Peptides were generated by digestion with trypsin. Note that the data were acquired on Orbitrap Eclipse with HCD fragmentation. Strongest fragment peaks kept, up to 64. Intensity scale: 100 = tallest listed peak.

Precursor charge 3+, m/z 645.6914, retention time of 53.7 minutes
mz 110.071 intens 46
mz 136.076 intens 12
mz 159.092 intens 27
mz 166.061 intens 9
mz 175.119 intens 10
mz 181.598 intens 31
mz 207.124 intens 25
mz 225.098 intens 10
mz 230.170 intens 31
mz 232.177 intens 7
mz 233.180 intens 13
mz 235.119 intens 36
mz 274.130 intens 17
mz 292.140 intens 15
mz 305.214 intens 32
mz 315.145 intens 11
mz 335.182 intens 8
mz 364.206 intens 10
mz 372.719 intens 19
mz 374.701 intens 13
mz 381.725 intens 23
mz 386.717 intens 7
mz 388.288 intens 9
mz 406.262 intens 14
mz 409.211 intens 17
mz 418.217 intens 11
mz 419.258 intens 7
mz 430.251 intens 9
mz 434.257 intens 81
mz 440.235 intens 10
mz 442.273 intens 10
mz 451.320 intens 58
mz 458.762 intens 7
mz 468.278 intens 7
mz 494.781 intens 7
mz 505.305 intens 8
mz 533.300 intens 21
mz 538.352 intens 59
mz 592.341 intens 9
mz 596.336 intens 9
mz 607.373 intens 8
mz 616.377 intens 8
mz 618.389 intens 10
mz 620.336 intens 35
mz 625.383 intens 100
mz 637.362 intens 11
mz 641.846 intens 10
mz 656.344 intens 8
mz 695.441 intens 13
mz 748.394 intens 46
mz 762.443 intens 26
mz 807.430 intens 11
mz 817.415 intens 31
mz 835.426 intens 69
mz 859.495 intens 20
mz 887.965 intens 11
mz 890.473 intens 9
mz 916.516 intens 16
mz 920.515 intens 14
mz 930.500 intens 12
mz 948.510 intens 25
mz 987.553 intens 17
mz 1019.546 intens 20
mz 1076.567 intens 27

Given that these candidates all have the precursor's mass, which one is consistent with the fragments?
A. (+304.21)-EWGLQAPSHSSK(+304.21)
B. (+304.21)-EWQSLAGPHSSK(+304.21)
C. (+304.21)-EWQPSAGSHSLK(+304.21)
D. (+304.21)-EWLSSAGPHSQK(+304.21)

(+304.21)-EWQSLAGPHSSK(+304.21) (B).

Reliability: 99%
Peak assignments: 110.07: Imm-H | 159.09: Imm-W | 207.12: internal PH-CO | 225.10: internal HS | 235.12: internal PH | 292.14: internal GPH | 305.21: cleaved tag | 315.15: internal WQ | 372.72: y4-H2O^2+ | 381.73: y4^2+ | 406.26: a1 | 430.25: y5^2+ | 434.26: b1 | 451.32: y1 | 458.76: y6^2+ | 538.35: y2 | 592.34: a2 | 607.37: y3-H2O | 620.34: b2 | 625.38: y3 | 748.39: b3 | 762.44: y4 | 807.43: a4 | 817.42: b4-H2O | 835.43: b4 | 859.50: y5 | 916.52: y6 | 920.52: a5 | 930.50: b5-H2O | 948.51: b5 | 987.55: y7 | 1019.55: b6 | 1076.57: b7